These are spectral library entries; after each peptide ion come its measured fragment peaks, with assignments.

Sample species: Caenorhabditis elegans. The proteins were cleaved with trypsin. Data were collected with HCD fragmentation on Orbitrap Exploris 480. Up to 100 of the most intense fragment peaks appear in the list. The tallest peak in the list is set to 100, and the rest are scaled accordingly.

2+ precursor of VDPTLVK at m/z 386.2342
120.080,10 | 129.102,21 <y1-H2O> | 130.085,6 <y1-NH3> | 136.075,7 | 141.066,6 | 143.118,14 | 145.196,4 | 147.112,16 <y1>
169.096,38 | 171.112,5 <int PT-CO> | 175.118,6 | 181.097,13 <int PT-H2O> | 185.164,53 <int LV-CO> | 187.107,57 <a2> | 199.107,10 <int PT> | 213.159,21 <int LV>
215.102,49 <b2> | 215.129,5 | 215.137,4 <int TL> | 234.146,5 | 246.181,17 <y2> | 261.286,4 | 279.185,58 <y5^2> | 294.180,16 <int PTL-H2O>
298.103,5 | 298.180,4 | 308.242,4 | 312.191,31 <int PTL> | 314.134,5 <int DPT> | 327.203,5 | 333.189,5 | 345.222,24
348.186,14 | 359.264,12 <y3> | 383.267,10 | 409.210,6 | 411.258,22 <int PTLV> | 413.202,5 <b4> | 427.219,6 <int DPTL> | 447.255,17
458.306,12 | 460.309,17 <y4> | 539.349,8 <y5-H2O> | 557.363,100 <y5> | 560.339,53 | 587.352,14 | 602.356,7 | 672.392,21 <y6>
673.412,21 | 688.613,4
Conf.: 99%

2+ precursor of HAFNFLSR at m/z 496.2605
120.080,9 <F immonium> | 129.102,6 | 130.086,3 | 136.075,88 | 138.066,3 | 147.112,7 | 157.096,4 | 158.091,3 <y1-NH3>
169.133,5 | 173.128,3 | 175.118,9 <y1> | 181.108,29 <a2> | 183.148,3 | 185.092,5 | 201.124,4 | 209.102,46 <b2>
211.143,7 | 223.109,3 | 233.131,8 | 245.123,3 <y2-NH3> | 248.159,5 | 249.158,100 | 251.101,7 | 267.066,2
277.153,30 | 280.165,4 | 298.175,13 | 301.188,3 | 310.211,5 | 314.702,14 | 319.196,22 | 338.160,7 <b3-H2O>
349.215,11 | 364.183,4 | 369.252,3 | 381.250,3 | 397.242,8 | 404.225,4 | 418.264,15 | 431.246,3
461.240,3 | 464.270,6 | 468.281,12 | 487.252,7 <p-H2O^2> | 522.304,5 <y4> | 531.347,6 | 533.261,5 | 551.317,3
568.944,2 | 569.328,5 | 610.386,3 | 613.324,3 | 616.380,3 | 628.399,38 | 631.338,3 | 636.342,12 <y5>
697.419,9 | 715.431,100 | 717.448,2 | 725.415,4 | 731.400,14 | 747.399,3 | 783.410,58 <y6> | 790.367,2
854.449,55 <y7> | 860.484,7 | 878.491,36
Conf.: 99%

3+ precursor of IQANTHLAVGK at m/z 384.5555
120.080,35 | 129.102,58 <y1-H2O> | 130.085,24 <y1-NH3> | 131.117,41 | 138.908,5 | 141.066,7 | 147.112,45 <y1> | 154.098,7
155.080,8 | 169.060,7 | 172.107,12 <int QA-CO> | 173.128,15 | 175.118,14 | 186.086,15 <int AN> | 186.122,26 <y2-H2O> | 187.069,5
187.107,10 <y2-NH3> | 196.143,35 | 197.127,8 | 200.103,9 <int QA> | 204.133,87 <y2> | 205.097,8 | 224.138,5 <b2-H2O> | 225.123,14 <b2-NH3>
226.117,6 | 236.423,5 | 242.149,21 <b2> | 254.160,16 | 261.156,11 | 267.624,6 | 277.154,5 | 299.114,6
303.201,22 <y3> | 312.693,10 <y6^2> | 314.139,5 | 324.661,5 | 335.143,6 | 354.212,8 <y7-H2O^2> | 359.239,7 | 359.685,17
363.217,15 <y7^2> | 367.245,10 | 372.192,5 | 374.238,43 <y4> | 411.235,8 <y8-H2O^2> | 420.239,14 <y8^2> | 425.718,8 | 446.749,9 <y9-H2O^2>
455.757,38 <y9^2> | 462.233,10 | 463.233,12 | 484.249,6 | 487.321,24 <y5> | 496.284,10 | 502.269,7 | 502.765,11
504.187,7 | 507.228,7 | 510.780,37 <y10-H2O^2> | 511.276,100 <y10-NH3^2> | 519.789,6 <y10^2> | 534.253,6 | 535.224,17 | 537.275,12
545.301,34 | 567.287,25 | 568.299,7 | 591.281,9 | 608.318,9 | 619.320,10 | 620.312,7 | 624.379,21 <y6>
636.329,5 | 648.314,13 | 654.317,39 | 655.307,15 | 665.326,10 | 681.372,13 | 707.378,8 | 718.362,8
719.344,31 | 725.425,18 <y7> | 817.436,7 | 818.411,11 | 839.463,11 <y8> | 875.424,6 | 1185.701,7
Conf.: 99%

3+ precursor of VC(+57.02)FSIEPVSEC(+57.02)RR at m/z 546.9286
120.080,9 <F immonium> | 129.101,1 | 133.042,5 <C(cam) immonium> | 143.117,6 | 169.133,1 <int PV-CO> | 173.127,3 <int SI-CO> | 175.118,4 <y1> | 189.100,1
197.128,1 <int PV> | 201.123,2 <int SI> | 207.112,2 <int FS-CO> | 215.139,1 <int IE-CO> | 217.096,1 <int FS-H2O> | 232.110,11 <a2> | 235.106,2 <int FS> | 243.079,9
243.131,1 <int IE> | 260.105,22 <b2> | 263.082,1 | 280.110,11 <int C(+57.02)F-CO> | 308.106,3 <int C(+57.02)F> | 316.163,2 | 330.179,3 | 377.126,1 <int C(+57.02)FS-H2O>
395.136,2 <int C(+57.02)FS> | 443.710,3 <y7-NH3^2> | 452.224,25 <y7^2> | 477.233,1 <int FSIE> | 491.249,2 <y3> | 507.741,2 <y8-H2O^2> | 507.901,2 | 508.233,5 <y8-NH3^2>
513.904,2 <y12^3> | 514.241,2 <y12^3 M+1> | 516.744,11 <y8^2> | 573.287,13 <y9^2> | 607.800,2 <y10-H2O^2> | 616.802,49 <y10^2> | 617.690,1 | 644.834,1
681.332,5 <y11-H2O^2> | 690.336,100 <y11^2> | 761.342,2 <y12-H2O^2> | 761.844,2 <y12-NH3^2> | 770.351,38 <y12^2> | 789.369,1 <y6-NH3> | 886.414,9 <y7-NH3> | 903.443,4 <y7>
1015.463,2 <y8-NH3> | 1032.487,1 <y8> | 1206.576,1
Conf.: 99%

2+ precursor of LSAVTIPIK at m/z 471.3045
120.080,11 | 125.107,3 | 129.102,5 <y1-H2O> | 130.086,4 <y1-NH3> | 131.081,4 <int SA-CO> | 136.075,24 | 138.173,1 | 143.117,9 <int AV-CO>
147.112,15 <y1> | 155.117,6 | 159.076,5 <int SA> | 171.112,4 <int AV> | 173.128,36 <a2> | 175.119,4 | 183.112,23 <b2-H2O> | 183.148,5 <int IP-CO>
187.143,4 <int TI-CO> | 201.122,28 <b2> | 205.097,3 | 209.128,2 | 211.143,9 <int IP> | 215.138,1 <int TI> | 254.149,25 <b3-H2O> | 258.143,3 <int SAV>
260.197,2 <y2> | 272.159,12 <b3> | 288.167,5 | 296.196,2 | 302.149,1 | 339.238,5 <y3-H2O> | 341.180,10 | 343.232,3 <a4>
355.197,2 | 357.248,100 <y3> | 359.190,6 <int SAVT> | 367.232,3 | 371.228,1 <b4> | 444.284,1 | 447.013,1 | 454.264,7 <b5-H2O>
469.255,4 | 473.287,2 | 478.275,3 | 482.299,1 | 558.297,2 | 571.378,25 <y5> | 575.325,19 | 670.448,22 <y6>
683.387,2 | 738.383,2 | 741.483,42 <y7> | 795.410,3 | 796.425,1 | 810.501,2 <y8-H2O> | 828.515,48 <y8> | 838.494,3
Conf.: 99%

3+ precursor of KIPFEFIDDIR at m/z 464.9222
120.080,100 <F immonium> | 129.102,30 | 133.085,55 | 136.074,12 | 147.113,12 | 153.054,22 | 177.111,22 | 195.122,14
217.134,13 <int PF-CO> | 230.047,11 | 239.148,25 | 245.129,12 <int PF> | 283.175,12 | 288.202,76 <y2> | 374.172,30 <int PFE> | 403.230,16 <y3>
480.345,13 | 518.251,49 <y4> | 521.237,16 <int PFEF> | 615.337,14 | 631.337,22 <y5> | 778.412,14 <y6> | 1297.267,14 | 1431.258,11
Conf.: 99%